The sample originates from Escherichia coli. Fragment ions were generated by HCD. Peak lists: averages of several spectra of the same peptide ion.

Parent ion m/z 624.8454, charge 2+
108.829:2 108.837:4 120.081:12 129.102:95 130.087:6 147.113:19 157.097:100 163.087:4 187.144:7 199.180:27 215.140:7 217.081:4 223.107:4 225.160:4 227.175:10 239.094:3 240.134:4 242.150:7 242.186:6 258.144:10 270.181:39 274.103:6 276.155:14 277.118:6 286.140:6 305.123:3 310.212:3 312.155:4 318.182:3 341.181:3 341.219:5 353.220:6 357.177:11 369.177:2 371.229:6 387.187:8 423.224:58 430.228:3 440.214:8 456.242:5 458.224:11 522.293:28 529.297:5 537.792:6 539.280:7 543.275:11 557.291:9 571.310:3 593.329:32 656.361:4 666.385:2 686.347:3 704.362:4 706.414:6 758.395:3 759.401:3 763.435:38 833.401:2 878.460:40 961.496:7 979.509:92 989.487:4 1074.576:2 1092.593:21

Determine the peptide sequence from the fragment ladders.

Charge 2+ and m/z 624.8454 put the neutral mass of the precursor at 1247.676 Da.

The y series goes from the C-terminus, and its starting value is water plus a proton (19.018):
y1 147.113: +128.095 = K
y2 276.155: +129.042 = E
y3 423.224: +147.069 = F
y4 522.293: +99.069 = V
y5 593.329: +71.036 = A
y6 706.414: +113.085 = L/I
y7 763.435: +57.021 = G
y8 878.460: +115.025 = D
y9 979.509: +101.049 = T
y10 1092.593: +113.084 = L/I
How far from the last y ion to MH+? 156.09 = a gap that may be R, or G + V (this step gives no order)

b series | from N-terminus | start H+ (1.007):
b(n) 157.097: +156.090 = a gap that may be R, or G + V (this step gives no order)
b(n) 270.181: +113.084 = L/I
b(n) 371.229: +101.048 = T
b(n) 543.275: +172.046 = a gap that may be D + G (this step gives no order)
b(n) 656.361: +113.086 = L/I

Partial sequence: <156.090>LTDGLAVFEK. I and L are not distinguished.

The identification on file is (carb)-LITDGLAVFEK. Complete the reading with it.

The gap of 156.090 is (carb)-L, calculated 156.090.
Total: 1247.676 Da calculated, 1247.676 Da from the precursor.

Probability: 0.99
Peak labels: 120.081 -> F immonium; 129.102 -> a1+; 130.087 -> y1-NH3+; 147.113 -> y1+; 157.097 -> b1+; 187.144 -> int. IT-CO; 215.140 -> int. IT; 217.081 -> int. TD; 242.150 -> int. GLA; 242.186 -> a2+; 258.144 -> y2-H2O+; 270.181 -> b2+; 274.103 -> int. TDG; 276.155 -> y2+; 277.118 -> int. FE; 286.140 -> int. DGL; 318.182 -> int. AVF; 341.219 -> int. GLAV; 353.220 -> b3-H2O+; 357.177 -> int. DGLA; 371.229 -> b3+; 387.187 -> int. ITDG; 423.224 -> y3+; 522.293 -> y4+; 537.792 -> y10-H2O++; 543.275 -> b5+; 593.329 -> y5+; 656.361 -> b6+; 706.414 -> y6+; 763.435 -> y7+; 878.460 -> y8+; 961.496 -> y9-H2O+; 979.509 -> y9+; 1074.576 -> y10-H2O+; 1092.593 -> y10+